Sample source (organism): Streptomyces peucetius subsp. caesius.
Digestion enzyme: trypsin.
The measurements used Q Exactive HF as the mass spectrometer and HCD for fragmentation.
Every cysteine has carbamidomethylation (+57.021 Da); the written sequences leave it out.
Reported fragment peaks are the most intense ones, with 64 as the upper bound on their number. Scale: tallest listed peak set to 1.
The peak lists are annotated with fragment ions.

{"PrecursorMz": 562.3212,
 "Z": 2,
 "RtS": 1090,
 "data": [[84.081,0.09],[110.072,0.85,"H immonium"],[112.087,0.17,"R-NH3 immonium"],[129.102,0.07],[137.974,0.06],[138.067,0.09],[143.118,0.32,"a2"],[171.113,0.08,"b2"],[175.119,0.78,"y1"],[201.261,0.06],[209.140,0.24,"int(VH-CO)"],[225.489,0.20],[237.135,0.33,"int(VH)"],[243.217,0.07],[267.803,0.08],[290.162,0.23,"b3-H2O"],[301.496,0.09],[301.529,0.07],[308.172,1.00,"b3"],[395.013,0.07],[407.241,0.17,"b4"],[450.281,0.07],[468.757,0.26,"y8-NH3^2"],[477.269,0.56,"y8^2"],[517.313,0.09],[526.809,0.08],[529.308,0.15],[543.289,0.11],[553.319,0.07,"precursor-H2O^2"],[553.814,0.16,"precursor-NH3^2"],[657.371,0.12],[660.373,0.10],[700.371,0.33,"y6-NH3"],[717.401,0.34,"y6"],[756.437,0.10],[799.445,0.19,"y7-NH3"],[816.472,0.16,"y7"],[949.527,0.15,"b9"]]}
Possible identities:
#1 AVHVAESVRR (0.99)
Modified residues: none
Calculated mass: 1122.6258 Da
Explained intensity: 78%
Backbone bonds with an ion: 4 of 9
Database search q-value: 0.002
Protein match: MoxR family ATPase (OGH68_09145, A0ABY6I7C0)
Residues: 223-232
Species: Streptomyces peucetius
Precursor neutral mass: 1122.628 Da
Order not shown by the fragments: A1-V2, A5-R9